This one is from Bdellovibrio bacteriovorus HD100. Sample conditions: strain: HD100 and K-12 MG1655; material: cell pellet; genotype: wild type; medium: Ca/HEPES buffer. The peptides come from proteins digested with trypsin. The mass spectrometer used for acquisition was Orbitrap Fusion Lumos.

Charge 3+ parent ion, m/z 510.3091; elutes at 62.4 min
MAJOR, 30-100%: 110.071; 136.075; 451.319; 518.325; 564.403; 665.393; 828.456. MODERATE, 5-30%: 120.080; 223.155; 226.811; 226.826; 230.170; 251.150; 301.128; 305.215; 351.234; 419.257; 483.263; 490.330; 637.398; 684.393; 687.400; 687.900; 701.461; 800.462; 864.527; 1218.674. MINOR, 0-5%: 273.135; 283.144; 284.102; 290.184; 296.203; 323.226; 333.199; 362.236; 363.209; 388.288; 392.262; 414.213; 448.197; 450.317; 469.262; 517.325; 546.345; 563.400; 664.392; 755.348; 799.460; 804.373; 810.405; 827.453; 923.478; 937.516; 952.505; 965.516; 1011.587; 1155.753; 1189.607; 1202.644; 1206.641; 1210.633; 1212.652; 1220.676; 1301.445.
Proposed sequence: (tmtpro)-GGVFYHLK(tmtpro) [almost certain]
Chemical formula: C61[13C]14H115N13[15N]4O16; Calculated mass: 1527.9059 Da; Mass error: -0.3 ppm; Explained intensity: 83%; Bonds covered: 7 of 7; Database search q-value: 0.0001; Protein match: Ribosomal RNA small subunit methyltransferase G 3 (rsmG3, Q6MGL7); Taxon: Bdellovibrio bacteriovorus; Measured neutral mass: 1527.905 Da
Identified fragments: [(110.071, "immonium H"), (120.080, "immonium F"), (136.075, "immonium Y"), (223.155, "internal-HL-28"), (251.150, "internal-HL"), (273.135, "internal-YH-28"), (301.128, "internal-YH"), (305.215, "cleaved tag"), (351.234, "y3^2+"), (362.236, "b1"), (414.213, "internal-YHL"), (419.257, "b2"), (448.197, "internal-FYH"), (451.319, "y1"), (483.263, "b6^2+"), (490.330, "a3"), (518.325, "b3"), (564.403, "y2"), (637.398, "a4"), (665.393, "b4"), (701.461, "y3"), (800.462, "a5"), (828.456, "b5"), (864.527, "y4"), (937.516, "a6"), (965.516, "b6"), (1011.587, "y5")]